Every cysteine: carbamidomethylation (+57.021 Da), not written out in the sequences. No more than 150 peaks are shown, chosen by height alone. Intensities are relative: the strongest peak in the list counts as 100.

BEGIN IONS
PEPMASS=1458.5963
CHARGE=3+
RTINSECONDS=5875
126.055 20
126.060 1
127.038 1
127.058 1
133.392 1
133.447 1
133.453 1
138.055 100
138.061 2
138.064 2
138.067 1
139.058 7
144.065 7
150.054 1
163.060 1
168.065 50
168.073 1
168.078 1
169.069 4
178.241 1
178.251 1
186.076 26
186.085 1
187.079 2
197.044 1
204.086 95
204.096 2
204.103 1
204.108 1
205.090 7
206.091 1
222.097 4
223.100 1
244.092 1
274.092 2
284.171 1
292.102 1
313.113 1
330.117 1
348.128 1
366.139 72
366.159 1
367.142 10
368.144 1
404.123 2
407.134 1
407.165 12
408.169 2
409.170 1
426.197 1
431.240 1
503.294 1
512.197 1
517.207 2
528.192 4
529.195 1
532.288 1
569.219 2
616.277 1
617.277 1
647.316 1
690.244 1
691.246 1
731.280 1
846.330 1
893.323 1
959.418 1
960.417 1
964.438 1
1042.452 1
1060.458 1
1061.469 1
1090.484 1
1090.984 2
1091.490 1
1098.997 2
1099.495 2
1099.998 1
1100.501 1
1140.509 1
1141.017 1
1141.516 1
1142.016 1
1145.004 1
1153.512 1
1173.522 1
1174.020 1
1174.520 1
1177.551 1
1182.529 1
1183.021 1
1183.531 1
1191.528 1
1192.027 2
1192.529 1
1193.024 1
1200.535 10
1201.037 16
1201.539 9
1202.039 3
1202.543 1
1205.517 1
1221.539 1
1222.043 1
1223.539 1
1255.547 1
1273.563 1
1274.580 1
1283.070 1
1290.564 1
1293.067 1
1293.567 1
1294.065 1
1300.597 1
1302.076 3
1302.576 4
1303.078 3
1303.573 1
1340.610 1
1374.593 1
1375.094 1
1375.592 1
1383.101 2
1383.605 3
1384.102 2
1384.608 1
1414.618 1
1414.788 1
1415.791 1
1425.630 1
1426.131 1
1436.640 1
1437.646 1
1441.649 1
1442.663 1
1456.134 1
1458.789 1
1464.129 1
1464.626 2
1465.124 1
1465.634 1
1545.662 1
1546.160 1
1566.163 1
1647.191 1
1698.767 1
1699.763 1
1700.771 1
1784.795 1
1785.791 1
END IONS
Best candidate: DQCIVDDITYNVNDTFHK plus an N-glycan near 2175 Da; its composition is open, taking the precursor as the M+2 isotope peak (0.90)
Measured neutral mass: 4372.767 Da
Ions assigned: {"532.288": "y4", "404.123": "b3", "517.207": "b4", "616.277": "b5", "959.418": "b8", "138.055": "HexNAc fragment oxonium", "144.065": "HexNAc fragment oxonium", "168.065": "HexNAc-2H2O oxonium", "186.076": "HexNAc-H2O oxonium", "204.086": "HexNAc oxonium", "366.139": "HexHexNAc oxonium", "528.192": "Hex2HexNAc oxonium", "1098.997": "Y0²⁺", "1200.535": "Y1²⁺", "1302.076": "Y2²⁺", "1383.101": "Y3²⁺", "169.069": "HexNAc-2H2O oxonium+i", "187.079": "HexNAc-H2O oxonium+i", "367.142": "HexHexNAc oxonium+i", "368.144": "HexHexNAc oxonium+2i", "529.195": "Hex2HexNAc oxonium+i", "617.277": "b5+i", "960.417": "b8+i", "1099.495": "Y0²⁺+i", "1099.998": "Y0²⁺+2i", "1100.501": "Y0²⁺+3i", "1201.037": "Y1²⁺+i", "1201.539": "Y1²⁺+2i", "1202.039": "Y1²⁺+3i", "1302.576": "Y2²⁺+i", "1303.078": "Y2²⁺+2i", "1303.573": "Y2²⁺+3i", "1383.605": "Y3²⁺+i", "1384.102": "Y3²⁺+2i", "1384.608": "Y3²⁺+3i"}

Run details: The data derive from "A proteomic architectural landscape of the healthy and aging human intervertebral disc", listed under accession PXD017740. The material is from Homo sapiens. Experimental condition: material: intervertebral disc; extract: 4M guanidine hydrochloride extract, tryptic peptides; fraction: high pH reversed-phase fraction 2. The protease here was trypsin. Tandem mass spectra were obtained on Orbitrap Fusion Lumos by means of HCD fragmentation.